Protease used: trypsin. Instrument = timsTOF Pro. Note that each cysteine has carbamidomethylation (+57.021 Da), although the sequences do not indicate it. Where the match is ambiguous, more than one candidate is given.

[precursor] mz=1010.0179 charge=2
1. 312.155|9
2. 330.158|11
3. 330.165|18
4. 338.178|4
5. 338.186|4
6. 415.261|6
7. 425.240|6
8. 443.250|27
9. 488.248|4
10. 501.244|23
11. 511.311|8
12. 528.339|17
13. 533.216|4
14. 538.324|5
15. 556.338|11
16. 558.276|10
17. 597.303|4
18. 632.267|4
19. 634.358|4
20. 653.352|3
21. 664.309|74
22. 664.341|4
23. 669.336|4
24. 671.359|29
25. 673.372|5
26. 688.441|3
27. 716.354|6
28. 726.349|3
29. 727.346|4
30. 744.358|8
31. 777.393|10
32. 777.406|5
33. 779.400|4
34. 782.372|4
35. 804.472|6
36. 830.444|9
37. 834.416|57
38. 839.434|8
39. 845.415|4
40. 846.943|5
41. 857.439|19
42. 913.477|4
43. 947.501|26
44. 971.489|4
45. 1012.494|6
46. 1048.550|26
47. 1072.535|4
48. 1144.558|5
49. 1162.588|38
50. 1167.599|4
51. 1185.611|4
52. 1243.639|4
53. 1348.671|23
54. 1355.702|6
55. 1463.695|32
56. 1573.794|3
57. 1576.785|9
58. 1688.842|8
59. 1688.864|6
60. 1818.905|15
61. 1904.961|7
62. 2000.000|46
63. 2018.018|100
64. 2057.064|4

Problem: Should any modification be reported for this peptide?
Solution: No reportable modification.

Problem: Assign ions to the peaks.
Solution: 664.309 y4, 834.416 y6, 1162.588 y9, 1463.695 y11, 671.359 b6, 443.250 b4, 947.501 y7, 1048.550 y8, 501.244 y3, 1348.671 y10, 857.439 b7, 330.165 b3, 528.339 a5, 1818.905 y14, 556.338 b5, 777.393 y5, 1576.785 y12, 312.155 b3-H2O, 839.434 b7-H2O, 1355.702 b12, 425.240 b4-H2O, 538.324 b5-H2O, 971.489 b8, 1072.535 b9, 1167.599 b10-H2O, 338.186 y2, 1185.611 b10, 653.352 b6-H2O

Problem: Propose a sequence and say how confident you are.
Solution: LSELLDWNTLGIYYYR - very high

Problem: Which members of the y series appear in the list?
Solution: y2, y3, y4, y5, y6, y7, y8, y9, y10, y11, y12 and y14.

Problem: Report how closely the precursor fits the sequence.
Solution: The error is +3.1 ppm relative to the theoretical m/z of 1010.0147.

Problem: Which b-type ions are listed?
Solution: b3, b4, b5, b6, b7, b8, b9, b10 and b12.

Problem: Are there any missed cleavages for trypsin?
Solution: Missed cleavages: none.